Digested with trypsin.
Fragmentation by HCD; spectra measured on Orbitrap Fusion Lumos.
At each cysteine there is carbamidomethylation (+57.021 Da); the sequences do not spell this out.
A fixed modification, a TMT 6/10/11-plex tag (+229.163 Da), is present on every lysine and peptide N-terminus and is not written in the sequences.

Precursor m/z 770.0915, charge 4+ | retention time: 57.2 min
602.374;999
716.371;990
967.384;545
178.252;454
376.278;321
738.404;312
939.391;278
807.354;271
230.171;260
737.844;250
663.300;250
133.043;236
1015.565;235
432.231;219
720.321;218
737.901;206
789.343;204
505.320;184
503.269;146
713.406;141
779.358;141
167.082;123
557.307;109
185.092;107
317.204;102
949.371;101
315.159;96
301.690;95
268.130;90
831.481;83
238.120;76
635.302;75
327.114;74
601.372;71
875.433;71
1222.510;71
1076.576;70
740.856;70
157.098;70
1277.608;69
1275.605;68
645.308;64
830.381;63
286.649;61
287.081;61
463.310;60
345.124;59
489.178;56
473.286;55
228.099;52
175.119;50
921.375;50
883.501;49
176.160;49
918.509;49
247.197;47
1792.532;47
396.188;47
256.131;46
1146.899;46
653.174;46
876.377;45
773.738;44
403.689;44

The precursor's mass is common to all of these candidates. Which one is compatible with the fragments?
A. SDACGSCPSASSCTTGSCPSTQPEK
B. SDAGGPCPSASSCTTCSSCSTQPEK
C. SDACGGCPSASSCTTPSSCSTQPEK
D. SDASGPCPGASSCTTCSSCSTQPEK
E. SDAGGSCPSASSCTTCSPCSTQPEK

A, i.e. SDACGSCPSASSCTTGSCPSTQPEK. Count the b and y ions that match: 15 for A, 9 for B, 11 for C, 9 for D and 9 for E.

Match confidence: 99%
Peak labels: 133.043 Imm-C(cam), 157.098 int(PS-CO), 167.082 int(PS-H2O), 185.092 int(PS), 230.171 whole tag, 238.120 int(PSA-H2O), 256.131 int(PSA), 301.690 y3++, 317.204 b1, 327.114 int(SCP-H2O), 345.124 int(SCP), 376.278 y1, 432.231 b2, 503.269 b3, 505.320 y2, 602.374 y3, 635.302 a4, 663.300 b4, 713.406 y4-NH3, 720.321 b5, 779.358 a6, 789.343 b6-H2O, 807.354 b6, 831.481 y5, 918.509 y6, 939.391 a7, 949.371 b7-H2O, 967.384 b7, 1015.565 y7, 1222.510 b10